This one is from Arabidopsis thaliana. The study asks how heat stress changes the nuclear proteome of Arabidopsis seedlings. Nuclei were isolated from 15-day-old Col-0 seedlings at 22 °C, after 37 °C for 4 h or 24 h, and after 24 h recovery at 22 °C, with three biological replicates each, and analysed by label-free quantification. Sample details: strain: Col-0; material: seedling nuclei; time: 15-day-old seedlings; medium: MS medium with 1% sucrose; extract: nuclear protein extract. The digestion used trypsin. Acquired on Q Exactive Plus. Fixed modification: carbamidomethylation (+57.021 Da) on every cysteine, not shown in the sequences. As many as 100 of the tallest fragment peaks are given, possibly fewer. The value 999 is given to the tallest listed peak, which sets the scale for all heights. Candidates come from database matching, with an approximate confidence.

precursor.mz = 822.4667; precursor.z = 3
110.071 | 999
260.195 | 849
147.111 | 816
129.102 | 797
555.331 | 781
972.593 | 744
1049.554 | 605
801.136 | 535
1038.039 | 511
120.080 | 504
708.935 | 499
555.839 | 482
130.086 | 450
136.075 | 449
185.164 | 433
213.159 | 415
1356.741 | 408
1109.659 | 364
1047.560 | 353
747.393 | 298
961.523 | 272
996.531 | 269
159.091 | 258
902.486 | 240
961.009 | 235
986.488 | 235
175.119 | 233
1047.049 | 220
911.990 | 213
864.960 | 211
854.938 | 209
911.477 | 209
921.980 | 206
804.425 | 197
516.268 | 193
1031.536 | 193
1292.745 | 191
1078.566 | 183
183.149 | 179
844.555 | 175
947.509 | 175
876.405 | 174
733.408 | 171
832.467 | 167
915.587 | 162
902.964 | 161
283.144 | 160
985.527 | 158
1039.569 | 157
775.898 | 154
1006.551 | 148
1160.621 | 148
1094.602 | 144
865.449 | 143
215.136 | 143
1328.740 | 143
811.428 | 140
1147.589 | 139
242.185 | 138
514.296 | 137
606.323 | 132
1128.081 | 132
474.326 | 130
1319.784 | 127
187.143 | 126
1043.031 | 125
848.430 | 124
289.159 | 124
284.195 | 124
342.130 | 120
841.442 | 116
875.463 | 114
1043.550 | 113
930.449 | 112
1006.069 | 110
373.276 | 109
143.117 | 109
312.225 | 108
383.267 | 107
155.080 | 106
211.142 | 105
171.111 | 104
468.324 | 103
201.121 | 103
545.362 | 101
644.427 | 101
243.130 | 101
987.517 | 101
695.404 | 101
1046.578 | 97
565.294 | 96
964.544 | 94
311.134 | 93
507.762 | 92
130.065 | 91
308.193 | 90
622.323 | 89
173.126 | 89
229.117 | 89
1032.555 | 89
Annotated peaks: 147.111 y1 +K | 260.195 y2 +L | 373.276 y3 +I | 187.143 y3^2 | 474.326 y4 +T | 545.362 y5 +A | 644.427 y6 +V | 844.555 y8 +SI | 915.587 y9 +A | 972.593 y10 +G | 1109.659 y11 +H | 555.331 y11^2 | 1319.784 y13 +PI | 708.935 y14^2 +P | 213.159 b2 +LV | 312.225 b3 +V | 468.324 b4 +R | 875.463 b7 +PM[+15.9949]Y | 1049.554 b9 +SS | 622.323 b11^2 +PP | 1356.741 b12 +I | 747.393 b13^2 +H | 775.898 b14^2 +G | 811.428 b15^2 +A | 854.938 b16^2 +S | 911.477 b17^2 +I | 961.009 b18^2 +V | 996.531 b19^2 +A | 1047.049 b20^2 +T | 129.102 y1-18 | 130.086 y1-17 | 242.185 y2-18 | 1031.536 b9-18 | 516.268 b9-18^2 | 565.294 b10-17^2 | 902.486 b17-18^2 | 902.964 b17-17^2 | 987.517 b19-18^2 | 1038.039 b20-18^2 | 1094.602 b21-18^2 | 185.164 a2 | 143.117 int VA-28 | 171.111 int VA | 173.126 int SI-28 | 183.149 int PI-28 | 201.121 int SI | 211.142 int PI | 215.136 int TI | 284.195 int IVA | 308.193 int PPI | 110.071 imm H | 136.075 imm Y
Proposed peptide: LVVRPM[+15.9949]YSSPPIHGASIVATILK
Probability: 0.99
Modifications: oxidation on M6
Chemical formula: C113H189N29O30S
Calculated mass: 2464.3876 Da
Precursor mass error: -3.8 ppm
Matched intensity: 64%
Observed mass: 2464.378 Da
Residues whose order the peaks leave open: L1-V2, P5-Y7